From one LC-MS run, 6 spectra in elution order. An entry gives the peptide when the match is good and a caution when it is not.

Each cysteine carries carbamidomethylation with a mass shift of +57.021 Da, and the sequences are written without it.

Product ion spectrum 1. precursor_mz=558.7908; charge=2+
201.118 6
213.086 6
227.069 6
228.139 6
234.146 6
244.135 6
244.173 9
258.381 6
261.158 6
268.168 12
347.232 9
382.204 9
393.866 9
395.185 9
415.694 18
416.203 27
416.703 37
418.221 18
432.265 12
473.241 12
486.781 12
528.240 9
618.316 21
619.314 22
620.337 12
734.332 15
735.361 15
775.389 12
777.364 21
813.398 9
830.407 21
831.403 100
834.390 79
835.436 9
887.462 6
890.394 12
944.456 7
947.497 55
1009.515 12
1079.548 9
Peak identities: nothing assigned
Potential peptides: unknown
Neutral mass: 1115.567 Da

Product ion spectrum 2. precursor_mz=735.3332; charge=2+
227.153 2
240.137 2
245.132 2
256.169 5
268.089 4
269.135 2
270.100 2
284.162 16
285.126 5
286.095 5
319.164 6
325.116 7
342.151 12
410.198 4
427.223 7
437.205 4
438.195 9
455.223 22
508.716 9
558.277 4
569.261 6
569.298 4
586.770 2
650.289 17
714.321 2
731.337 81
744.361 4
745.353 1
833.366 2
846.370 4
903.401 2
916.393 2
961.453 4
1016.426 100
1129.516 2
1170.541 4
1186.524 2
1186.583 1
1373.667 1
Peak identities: nothing assigned
Potential peptides: no confident match
Neutral mass: 1468.652 Da

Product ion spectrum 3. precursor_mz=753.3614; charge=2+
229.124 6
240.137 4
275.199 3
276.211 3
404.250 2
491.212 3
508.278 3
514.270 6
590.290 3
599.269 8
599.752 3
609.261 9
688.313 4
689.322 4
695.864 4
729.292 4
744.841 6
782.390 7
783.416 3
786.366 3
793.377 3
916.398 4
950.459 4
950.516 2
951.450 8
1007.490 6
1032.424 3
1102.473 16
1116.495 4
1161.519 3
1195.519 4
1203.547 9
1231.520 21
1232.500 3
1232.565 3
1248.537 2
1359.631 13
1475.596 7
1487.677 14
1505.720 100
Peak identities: nothing assigned
Potential peptides: no peptide assigned
Neutral mass: 1504.708 Da

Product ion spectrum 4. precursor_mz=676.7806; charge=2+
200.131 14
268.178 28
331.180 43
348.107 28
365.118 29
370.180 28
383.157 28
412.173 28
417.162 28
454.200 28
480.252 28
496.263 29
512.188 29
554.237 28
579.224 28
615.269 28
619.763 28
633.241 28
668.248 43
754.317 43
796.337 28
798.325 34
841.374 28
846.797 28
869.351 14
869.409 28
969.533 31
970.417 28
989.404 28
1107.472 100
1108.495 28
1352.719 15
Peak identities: y3 +WYK at 496.263; y6 +SEE at 841.374; y7 +E at 970.417; y8 +H at 1107.472; y8^2 at 554.237; y9^2 +M at 619.763; b3 +NMH at 383.157; b4 +E at 512.188
Potential peptides:
  NMHESEEWYK, probability 0.90
Mods: none
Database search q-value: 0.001
Neutral mass: 1351.547 Da
Stretches of unproven order: S5-E7, W8-K10

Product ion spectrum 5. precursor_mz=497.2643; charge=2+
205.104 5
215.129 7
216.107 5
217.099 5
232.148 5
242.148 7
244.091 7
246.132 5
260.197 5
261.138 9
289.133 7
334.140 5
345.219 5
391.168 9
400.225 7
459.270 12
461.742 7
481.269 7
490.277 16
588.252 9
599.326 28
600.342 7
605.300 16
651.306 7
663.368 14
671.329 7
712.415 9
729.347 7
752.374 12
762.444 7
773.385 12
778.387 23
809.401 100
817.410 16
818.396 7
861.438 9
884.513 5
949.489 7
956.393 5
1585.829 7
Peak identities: y4 at 490.277; y5 +D at 605.300; y6 +F at 752.374; y7 +G at 809.401; y8^2 +I at 461.742; b3 +AIG at 242.148; y2-NH3 at 289.133; int FDA at 334.140
Potential peptides:
  AIGFDAIMR, probability 0.95
Mods: none
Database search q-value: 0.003
Neutral mass: 992.514 Da
Stretches of unproven order: A6-R9

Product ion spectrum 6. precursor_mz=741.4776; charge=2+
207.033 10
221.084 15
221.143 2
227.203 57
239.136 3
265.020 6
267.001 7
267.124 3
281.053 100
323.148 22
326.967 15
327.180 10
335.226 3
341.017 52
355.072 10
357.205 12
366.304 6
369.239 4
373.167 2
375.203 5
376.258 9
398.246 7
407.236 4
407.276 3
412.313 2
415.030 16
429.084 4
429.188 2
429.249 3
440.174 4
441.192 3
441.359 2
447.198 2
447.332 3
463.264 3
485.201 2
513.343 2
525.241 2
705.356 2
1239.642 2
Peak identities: nothing assigned
Potential peptides: no reliable match
Neutral mass: 1480.941 Da

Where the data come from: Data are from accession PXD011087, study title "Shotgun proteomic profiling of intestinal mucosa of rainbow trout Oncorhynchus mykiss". Taxonomy: Oncorhynchus mykiss. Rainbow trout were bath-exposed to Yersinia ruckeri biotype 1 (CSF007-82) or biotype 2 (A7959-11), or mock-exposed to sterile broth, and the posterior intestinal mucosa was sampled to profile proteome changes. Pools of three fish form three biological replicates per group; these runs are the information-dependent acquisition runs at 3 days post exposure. Sample conditions: material: posterior intestinal mucosa; treatment: mock exposure (sterile tryptic soya broth); time: 3 days post exposure; extract: FASP tryptic digest. Enzyme: trypsin. Which instrument? TripleTOF 5600.